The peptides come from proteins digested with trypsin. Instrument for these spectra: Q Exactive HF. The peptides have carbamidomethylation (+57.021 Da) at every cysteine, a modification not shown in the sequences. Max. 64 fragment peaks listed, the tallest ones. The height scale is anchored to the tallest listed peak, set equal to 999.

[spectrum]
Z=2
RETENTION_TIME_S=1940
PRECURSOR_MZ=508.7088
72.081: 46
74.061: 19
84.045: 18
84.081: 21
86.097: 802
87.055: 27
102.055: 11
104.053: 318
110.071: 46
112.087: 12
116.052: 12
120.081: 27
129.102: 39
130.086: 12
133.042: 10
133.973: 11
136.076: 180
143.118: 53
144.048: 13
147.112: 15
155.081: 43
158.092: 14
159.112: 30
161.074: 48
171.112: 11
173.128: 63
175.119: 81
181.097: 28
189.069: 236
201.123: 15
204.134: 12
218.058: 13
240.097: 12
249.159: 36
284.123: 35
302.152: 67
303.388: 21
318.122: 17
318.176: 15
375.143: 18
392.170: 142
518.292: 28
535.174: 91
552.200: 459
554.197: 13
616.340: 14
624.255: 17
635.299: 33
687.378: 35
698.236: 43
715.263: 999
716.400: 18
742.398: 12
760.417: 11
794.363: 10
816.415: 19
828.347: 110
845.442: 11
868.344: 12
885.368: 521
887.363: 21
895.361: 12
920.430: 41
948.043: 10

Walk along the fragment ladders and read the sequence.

Neutral mass 1015.403 Da (precursor m/z 508.7088, 2+).

y ions in order from the C-terminus, measured from water plus a proton (19.018):
y1 175.119: +156.101 = R
y3 392.170: +217.051 = possibly C(+57.02) + G
y4 552.200: +160.030 = C(+57.02)
y5 715.263: +163.063 = Y
y6 828.347: +113.084 = L/I
y7 885.368: +57.021 = G
Step from the final y ion to the whole peptide (MH+): 131.04 = M

The b series goes from the N-terminus, and its starting value is a proton (1.007):
b2 189.069: +188.062 = possibly G + M, or S + T
b3 302.152: +113.083 = L/I

So far the sequence reads MGLYC{217.051}R, with masses in place of the unread parts. Leu and Ile weigh the same, so both are written L.

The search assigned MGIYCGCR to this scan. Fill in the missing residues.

217.051 Da is GC(+57.02), whose residues add up to 217.052.
Total: 1015.404 Da calculated, 1015.403 Da from the precursor.

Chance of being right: 0.99
Fragment matches:
86.097  immonium L/I
104.053  immonium M
112.087  immonium R-NH3
133.042  immonium C(cam)
136.076  immonium Y
143.118  internal GI-CO
158.092  y1-NH3
161.074  a2
171.112  internal GI
175.119  y1
189.069  b2
218.058  internal CG
302.152  b3
318.122  y2-NH3
375.143  y3-NH3
392.170  y3
535.174  y4-NH3
552.200  y4
698.236  y5-NH3
715.263  y5
828.347  y6
868.344  y7-NH3
885.368  y7